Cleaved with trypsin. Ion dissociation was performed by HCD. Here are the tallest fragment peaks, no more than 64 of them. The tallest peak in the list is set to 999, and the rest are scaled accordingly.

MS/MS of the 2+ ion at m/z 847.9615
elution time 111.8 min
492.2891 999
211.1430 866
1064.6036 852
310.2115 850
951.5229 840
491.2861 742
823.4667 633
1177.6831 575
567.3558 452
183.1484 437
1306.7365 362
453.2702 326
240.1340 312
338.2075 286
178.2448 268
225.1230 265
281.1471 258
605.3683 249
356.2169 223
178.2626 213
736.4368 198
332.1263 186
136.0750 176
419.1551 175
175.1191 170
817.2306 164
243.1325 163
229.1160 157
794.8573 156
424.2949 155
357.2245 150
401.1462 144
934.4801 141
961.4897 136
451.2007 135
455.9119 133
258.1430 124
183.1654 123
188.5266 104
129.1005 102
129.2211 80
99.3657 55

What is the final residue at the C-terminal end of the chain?
R = arginine.

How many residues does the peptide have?
15 residues.

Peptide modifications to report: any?
No modification to report.

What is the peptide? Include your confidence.
VSAMELLQSYATLLR
ID confidence: very high

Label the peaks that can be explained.
136.0750 Y immonium, 175.1191 y1, 240.1340 b3-H2O, 258.1430 b3, 332.1263 AME internal, 338.2075 ELL-H2O internal, 356.2169 ELL internal, 736.4368 y6, 823.4667 y7, 951.5229 y8, 1064.6036 y9, 1177.6831 y10, 1306.7365 y11

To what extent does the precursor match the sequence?
The computed m/z is 847.9609; the error is therefore +0.7 ppm.